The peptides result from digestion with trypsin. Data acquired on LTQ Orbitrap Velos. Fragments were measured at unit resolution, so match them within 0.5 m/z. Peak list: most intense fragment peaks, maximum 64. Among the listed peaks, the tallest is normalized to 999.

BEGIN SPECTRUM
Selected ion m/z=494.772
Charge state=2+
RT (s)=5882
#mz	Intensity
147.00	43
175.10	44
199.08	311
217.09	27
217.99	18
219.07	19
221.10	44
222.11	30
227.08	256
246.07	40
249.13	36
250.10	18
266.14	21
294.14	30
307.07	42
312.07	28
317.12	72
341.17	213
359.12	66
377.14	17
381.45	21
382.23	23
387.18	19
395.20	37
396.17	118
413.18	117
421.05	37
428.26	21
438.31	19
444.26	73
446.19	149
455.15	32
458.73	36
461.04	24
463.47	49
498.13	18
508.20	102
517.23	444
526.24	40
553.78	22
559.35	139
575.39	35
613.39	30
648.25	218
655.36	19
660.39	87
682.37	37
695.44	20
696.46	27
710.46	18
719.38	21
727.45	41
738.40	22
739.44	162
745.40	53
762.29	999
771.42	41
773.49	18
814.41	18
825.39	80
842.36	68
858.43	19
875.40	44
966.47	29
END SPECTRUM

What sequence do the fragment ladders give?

The precursor sits at m/z 494.772 with charge 2+, so the neutral mass is 987.529 Da.

The y series is read from the C-terminus and starts from water plus a proton (19.018):
y1 147.00: +127.98 = K/Q
y2 307.07: +160.07 = C(+57.02)
y4 517.23: +210.16 = maybe L/I + P; order not shown
y5 648.25: +131.02 = M
y6 762.29: +114.04 = N
y7 875.40: +113.11 = L/I
How far from the last y ion to MH+? 113.14 = L/I

b ladder, starting at 1.007 for a proton, read from the N-terminus:
b2 227.08: +226.07 = maybe E + P, or L/I + L/I; order not shown
b3 341.17: +114.09 = N
b? 682.37: +341.20 = residues left unassigned
b? 842.36: +159.99 = C(+57.02)
Between the last b ion and the whole peptide (MH+ - H2O): 128.17 = K/Q

These singly charged ions give only part of the sequence: LLNM[gap 210.16]C[Carbamidomethyl](K/Q). L = Leu or Ile.

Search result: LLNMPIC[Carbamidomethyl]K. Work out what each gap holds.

210.16: PI, 210.137 by calculation
Peptide mass: 987.525 Da (calculated).

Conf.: 99%
Ions assigned: 147.00 (y_1), 199.08 (a_2), 227.08 (b_2), 307.07 (y_2), 341.17 (b_3), 455.15 (b_4-NH3), 517.23 (y_4), 648.25 (y_5), 682.37 (b_6), 762.29 (y_6), 825.39 (b_7-NH3), 842.36 (b_7), 875.40 (y_7)